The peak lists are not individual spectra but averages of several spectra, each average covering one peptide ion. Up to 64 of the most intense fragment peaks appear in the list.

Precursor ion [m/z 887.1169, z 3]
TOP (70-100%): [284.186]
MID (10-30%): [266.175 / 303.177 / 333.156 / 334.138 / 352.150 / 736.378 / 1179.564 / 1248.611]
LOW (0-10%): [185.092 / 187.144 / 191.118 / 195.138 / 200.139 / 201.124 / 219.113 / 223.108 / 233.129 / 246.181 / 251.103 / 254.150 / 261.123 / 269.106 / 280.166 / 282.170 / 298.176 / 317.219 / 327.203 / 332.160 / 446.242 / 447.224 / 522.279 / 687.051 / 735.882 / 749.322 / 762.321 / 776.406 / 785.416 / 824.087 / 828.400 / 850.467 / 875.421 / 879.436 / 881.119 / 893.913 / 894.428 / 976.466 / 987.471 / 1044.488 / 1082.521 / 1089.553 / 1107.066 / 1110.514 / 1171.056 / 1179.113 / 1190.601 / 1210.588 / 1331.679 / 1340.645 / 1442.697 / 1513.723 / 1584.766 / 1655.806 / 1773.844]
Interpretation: AFN(+0.98)LPTKLPEGYHTLTLTQDDQR (prob. 0.90)
From protein: 4-alpha-glucanotransferase (malQ, P15977); Location: 97-119; Protein's organism: Escherichia coli; Order not fixed by the main ion series: A1-F2, P5-L8, P9-H13, L17-D21, Q22-R23
Fragment ions:
* 191.118 = a2
* 219.113 = b2
* 303.177 = y2
* 334.138 = b3
* 447.224 = b4
* 875.421 = y7
* 881.119 = prec-H2O+++
* 976.466 = y8
* 1089.553 = y9
* 1107.066 = y19++
* 1190.601 = y10
* 1773.844 = y15

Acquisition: Source species: Escherichia coli. Fragmentation was done with HCD.